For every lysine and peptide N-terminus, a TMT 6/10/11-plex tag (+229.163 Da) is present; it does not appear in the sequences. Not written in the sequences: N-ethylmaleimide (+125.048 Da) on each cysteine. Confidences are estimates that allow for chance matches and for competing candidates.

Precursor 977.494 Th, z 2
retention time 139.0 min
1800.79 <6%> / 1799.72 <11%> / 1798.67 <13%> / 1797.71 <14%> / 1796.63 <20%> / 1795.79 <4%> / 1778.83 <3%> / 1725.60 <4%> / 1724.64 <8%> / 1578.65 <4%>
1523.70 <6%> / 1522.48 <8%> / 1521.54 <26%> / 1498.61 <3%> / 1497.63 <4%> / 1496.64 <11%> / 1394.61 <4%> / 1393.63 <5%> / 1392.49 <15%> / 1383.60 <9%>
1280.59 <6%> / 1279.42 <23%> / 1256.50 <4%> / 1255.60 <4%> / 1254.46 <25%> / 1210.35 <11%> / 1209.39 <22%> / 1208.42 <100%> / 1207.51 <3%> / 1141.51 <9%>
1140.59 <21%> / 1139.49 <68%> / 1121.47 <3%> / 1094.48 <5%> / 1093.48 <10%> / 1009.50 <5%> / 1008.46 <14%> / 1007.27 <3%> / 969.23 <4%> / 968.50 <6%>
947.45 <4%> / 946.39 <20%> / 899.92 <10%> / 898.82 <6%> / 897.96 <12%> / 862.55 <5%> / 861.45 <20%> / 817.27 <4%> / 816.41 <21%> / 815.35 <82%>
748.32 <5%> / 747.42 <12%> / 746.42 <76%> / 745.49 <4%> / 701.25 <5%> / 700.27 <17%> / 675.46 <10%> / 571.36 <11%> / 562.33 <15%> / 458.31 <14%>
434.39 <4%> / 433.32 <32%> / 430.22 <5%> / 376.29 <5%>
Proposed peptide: CLEDMFDALEGK
ID confidence: 0.99
Molecular formula: C80[13C]8H138N16[15N]2O27S2 | Calculated monoisotopic mass: 1952.9629 Da | Protein match: Carnitine O-palmitoyltransferase 2, mitochondrial (Cpt2, P52825) | Taxon: Mus musculus | Measured neutral mass: 1952.973 Da | Order taken from the database: none
Interpreted peaks: {"376.29": "y1", "430.22": "a1", "433.32": "y2", "434.39": "y2 iso1", "458.31": "b1", "562.33": "y3", "571.36": "b2", "675.46": "y4", "700.27": "b3", "701.25": "b3 iso1", "746.42": "y5", "747.42": "y5 iso1", "815.35": "b4", "816.41": "b4 iso1", "861.45": "y6", "862.55": "y6 iso1", "946.39": "b5", "947.45": "b5 iso1", "968.50": "parent-H2O^2+", "1008.46": "y7", "1009.50": "y7 iso1", "1093.48": "b6", "1094.48": "b6 iso1", "1121.47": "y8-H2O", "1139.49": "y8", "1140.59": "y8 iso1", "1208.42": "b7", "1209.39": "b7 iso1", "1254.46": "y9", "1255.60": "y9 iso1", "1279.42": "b8", "1280.59": "b8 iso1", "1383.60": "y10", "1392.49": "b9", "1393.63": "b9 iso1", "1496.64": "y11", "1497.63": "y11 iso1", "1521.54": "b10", "1522.48": "b10 iso1", "1578.65": "b11"}

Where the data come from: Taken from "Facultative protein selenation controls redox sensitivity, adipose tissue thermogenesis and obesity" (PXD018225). Organism(s): Mus musculus. Digestion of the proteins employed trypsin. Data were collected with CID fragmentation on LTQ Orbitrap Velos. Low-resolution MS/MS; allow 0.5 m/z on fragment masses.